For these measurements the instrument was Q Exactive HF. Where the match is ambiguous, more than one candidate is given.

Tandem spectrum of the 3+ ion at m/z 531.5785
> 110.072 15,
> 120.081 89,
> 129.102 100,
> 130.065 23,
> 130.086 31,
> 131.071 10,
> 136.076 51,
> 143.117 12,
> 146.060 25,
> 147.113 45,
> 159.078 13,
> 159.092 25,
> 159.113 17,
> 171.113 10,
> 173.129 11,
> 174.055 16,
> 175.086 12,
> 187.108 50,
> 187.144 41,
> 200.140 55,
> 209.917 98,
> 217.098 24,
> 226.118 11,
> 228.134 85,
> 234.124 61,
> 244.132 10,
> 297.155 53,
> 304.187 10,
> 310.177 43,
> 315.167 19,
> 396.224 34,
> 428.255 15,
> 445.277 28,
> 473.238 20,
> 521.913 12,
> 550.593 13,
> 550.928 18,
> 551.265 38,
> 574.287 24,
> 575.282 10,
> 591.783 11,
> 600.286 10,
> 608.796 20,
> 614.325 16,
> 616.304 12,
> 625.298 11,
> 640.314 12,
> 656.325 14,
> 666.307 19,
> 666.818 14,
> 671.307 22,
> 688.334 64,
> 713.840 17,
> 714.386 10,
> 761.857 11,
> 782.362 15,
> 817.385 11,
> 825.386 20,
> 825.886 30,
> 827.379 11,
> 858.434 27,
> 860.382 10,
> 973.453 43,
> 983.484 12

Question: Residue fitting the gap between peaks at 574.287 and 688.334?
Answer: The two peaks differ by 114.047; this matches asparagine (N), residue mass 114.043.

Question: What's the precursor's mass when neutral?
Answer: A neutral mass of 1591.714 Da follows from (m/z − 1.00728) × 3.

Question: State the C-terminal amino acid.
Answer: Lysine, symbol K.

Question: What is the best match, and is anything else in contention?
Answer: NFDDKN[Deamidated]GINTYYK, 99%

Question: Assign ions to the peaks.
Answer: y1 +K = 147.113; y2 +Y = 310.177; y3 +Y = 473.238; y4 +T = 574.287; y5 +N = 688.334; y7 +GI = 858.434; y8 +N[Deamidated] = 973.453; y10^2 +DK = 608.796; y11^2 +D = 666.307; y1-H2O = 129.102; y1-NH3 = 130.086; y5-NH3 = 671.307; y10-NH3^2 = 600.286; a2 = 234.124; immonium F = 120.081; immonium Y = 136.076; y4 iso1 = 575.282; y11^2 iso1 = 666.818